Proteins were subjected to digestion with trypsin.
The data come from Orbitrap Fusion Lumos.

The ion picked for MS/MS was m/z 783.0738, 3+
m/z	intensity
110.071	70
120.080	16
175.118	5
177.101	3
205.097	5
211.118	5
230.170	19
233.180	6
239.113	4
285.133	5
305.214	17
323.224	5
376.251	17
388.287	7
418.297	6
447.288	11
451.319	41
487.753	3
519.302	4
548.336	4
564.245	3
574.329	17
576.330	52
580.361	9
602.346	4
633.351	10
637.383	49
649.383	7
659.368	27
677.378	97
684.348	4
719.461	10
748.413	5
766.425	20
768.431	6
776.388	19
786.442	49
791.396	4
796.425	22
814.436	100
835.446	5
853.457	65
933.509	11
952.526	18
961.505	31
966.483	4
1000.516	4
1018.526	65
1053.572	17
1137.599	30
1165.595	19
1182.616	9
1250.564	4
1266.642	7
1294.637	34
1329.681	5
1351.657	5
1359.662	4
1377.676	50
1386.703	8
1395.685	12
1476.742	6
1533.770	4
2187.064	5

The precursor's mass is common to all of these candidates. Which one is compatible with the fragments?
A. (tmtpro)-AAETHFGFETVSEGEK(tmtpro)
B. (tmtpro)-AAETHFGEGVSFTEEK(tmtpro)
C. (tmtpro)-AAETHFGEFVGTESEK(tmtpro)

(A)

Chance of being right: 99%
Assignments: {"110.071": "immonium H", "120.080": "immonium F", "177.101": "internal FG-CO", "205.097": "internal FG", "211.118": "internal TH-CO", "239.113": "internal TH", "285.133": "internal HF", "305.214": "whole tag", "376.251": "b1", "447.288": "b2", "451.319": "y1", "548.336": "a3", "576.330": "b3", "580.361": "y2", "637.383": "y3", "649.383": "a4", "659.368": "b4-H2O", "677.378": "b4", "748.413": "y4-H2O", "766.425": "y4", "786.442": "a5", "791.396": "b12^2+", "796.425": "b5-H2O", "814.436": "b5", "835.446": "y5-H2O", "853.457": "y5", "933.509": "a6", "952.526": "y6", "961.505": "b6", "1000.516": "b7-H2O", "1018.526": "b7", "1053.572": "y7", "1137.599": "a8", "1165.595": "b8", "1182.616": "y8", "1266.642": "a9", "1294.637": "b9", "1329.681": "y9", "1377.676": "b10-H2O", "1386.703": "y10", "1395.685": "b10", "1476.742": "b11-H2O", "1533.770": "y11"}